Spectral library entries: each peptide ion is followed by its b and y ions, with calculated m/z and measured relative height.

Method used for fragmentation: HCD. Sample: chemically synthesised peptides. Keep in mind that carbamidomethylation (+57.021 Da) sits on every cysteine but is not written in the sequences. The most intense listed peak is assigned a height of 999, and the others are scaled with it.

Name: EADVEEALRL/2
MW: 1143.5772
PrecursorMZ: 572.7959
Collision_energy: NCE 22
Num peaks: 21
132.102 70 y1+
201.087 130 b2+
288.203 290 y2+
316.114 160 b3+
365.708 20 y6++
401.287 190 y3+
415.182 140 b4+
415.243 50 y7++
472.324 300 y4+
472.756 40 y8++
507.249 250 b9++
544.225 80 b5+
601.367 539 y5+
673.268 40 b6+
730.409 999 y6+
744.305 40 b7+
829.478 150 y7+
857.389 40 b8+
944.505 300 y8+
1013.490 10 b9+
1015.542 10 y9+

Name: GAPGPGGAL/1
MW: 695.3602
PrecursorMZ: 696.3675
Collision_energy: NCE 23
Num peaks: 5
414.235 60 y5+
437.214 30 b6+
494.236 20 b7+
565.273 70 b8+
568.309 999 y7+

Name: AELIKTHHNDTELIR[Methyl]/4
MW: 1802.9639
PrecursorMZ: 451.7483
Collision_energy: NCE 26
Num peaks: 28
189.135 220 y1+
201.087 370 b2+
208.155 110 y3++
302.219 679 y2+
314.171 140 b3+
387.200 110 b10+++
415.303 999 y3+
420.883 60 b11+++
459.913 80 y11+++
463.897 50 b12+++
497.607 130 y12+++
506.265 80 y8++
522.783 40 b9++
535.302 699 y13+++
544.345 360 y4+
574.794 70 y9++
578.316 270 y14+++
580.296 310 b10++
625.318 120 y10++
630.820 350 b11++
645.393 120 y5+
689.365 350 y11++
695.341 450 b12++
745.907 100 y12++
751.884 20 b13++
760.420 60 y6+
793.457 20 b7+
874.463 20 y7+

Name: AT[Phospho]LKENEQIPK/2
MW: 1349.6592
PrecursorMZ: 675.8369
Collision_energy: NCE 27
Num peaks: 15
147.113 30 y1+
244.166 999 y2+
357.250 50 y3+
485.308 70 y4+
493.269 100 y8++
497.716 10 b8++
549.811 280 y9++
623.280 10 b5+
728.394 90 y6+
857.436 310 y7+
866.366 10 b7+
985.531 170 y8+
994.424 30 b8+
1098.615 20 y9+
1107.508 90 b9+

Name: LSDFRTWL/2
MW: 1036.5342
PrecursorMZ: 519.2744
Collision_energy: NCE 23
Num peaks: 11
132.102 300 y1+
201.123 450 b2+
316.150 50 b3+
318.181 60 y2+
453.727 230 b7++
575.330 60 y4+
720.367 120 b6+
722.398 240 y5+
837.425 999 y6+
906.447 350 b7+
924.457 969 y7+

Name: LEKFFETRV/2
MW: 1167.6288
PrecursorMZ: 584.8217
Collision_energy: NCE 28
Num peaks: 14
243.134 170 b2+
371.229 85 b3+
375.235 191 y3+
463.758 935 y7++
504.278 170 y4+
518.297 213 b4+
526.282 64 b8++
528.280 191 y8++
651.346 680 y5+
665.366 42 b5+
794.408 21 b6+
798.414 999 y6+
926.509 361 y7+
1055.552 64 y8+